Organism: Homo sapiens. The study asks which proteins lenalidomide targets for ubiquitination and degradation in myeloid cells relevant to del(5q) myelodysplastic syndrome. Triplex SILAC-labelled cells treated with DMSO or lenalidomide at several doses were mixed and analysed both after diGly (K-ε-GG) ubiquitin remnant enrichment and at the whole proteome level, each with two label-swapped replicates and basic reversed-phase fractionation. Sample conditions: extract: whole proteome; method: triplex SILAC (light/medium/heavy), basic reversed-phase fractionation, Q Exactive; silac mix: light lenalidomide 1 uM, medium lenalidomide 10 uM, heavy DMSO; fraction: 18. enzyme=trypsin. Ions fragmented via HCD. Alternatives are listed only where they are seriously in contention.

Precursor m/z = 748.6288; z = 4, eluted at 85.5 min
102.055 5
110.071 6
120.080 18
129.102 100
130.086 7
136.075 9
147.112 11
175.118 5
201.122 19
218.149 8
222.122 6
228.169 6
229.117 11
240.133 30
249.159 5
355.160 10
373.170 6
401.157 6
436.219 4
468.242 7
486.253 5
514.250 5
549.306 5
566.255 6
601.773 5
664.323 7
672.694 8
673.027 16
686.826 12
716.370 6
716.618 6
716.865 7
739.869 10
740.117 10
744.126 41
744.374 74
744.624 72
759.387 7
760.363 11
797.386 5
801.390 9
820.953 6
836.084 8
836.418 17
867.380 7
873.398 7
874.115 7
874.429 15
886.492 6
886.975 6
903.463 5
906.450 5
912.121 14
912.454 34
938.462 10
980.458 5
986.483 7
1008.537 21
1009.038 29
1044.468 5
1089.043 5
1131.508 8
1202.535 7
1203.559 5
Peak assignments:
102.055,a1
110.071,immonium H
120.080,immonium F
129.102,y1-H2O
130.086,y1-NH3
147.112,y1
201.122,y2-NH3
218.149,y2
229.117,internal DL
240.133,b2-H2O
355.160,b3-H2O
373.170,b3
436.219,y4
468.242,b4-H2O
486.253,b4
549.306,y5
566.255,y10^2
601.773,y11^2
664.323,y6
686.826,y13^2
716.370,y26^4
716.618,y26^4 13C
716.865,y26^4 13C2
744.126,p-H2O^4
744.374,p-NH3^4
744.624,p-NH3^4 13C
759.387,y21^3
760.363,y14^2
801.390,y7
836.084,y23^3
836.418,y23^3 13C
912.121,y25^3
912.454,y25^3 13C
938.462,y17^2
986.483,y18-NH3^2
1044.468,y9
1089.043,y20^2
1131.508,y10
1202.535,y11
Matches:
#1 EKDLTEVSTLKDLFGLASNEHDLSMAK, 99%
Mass error: -1.5 ppm
Backbone bonds with an ion: 18 of 26
Observed mass: 2990.486 Da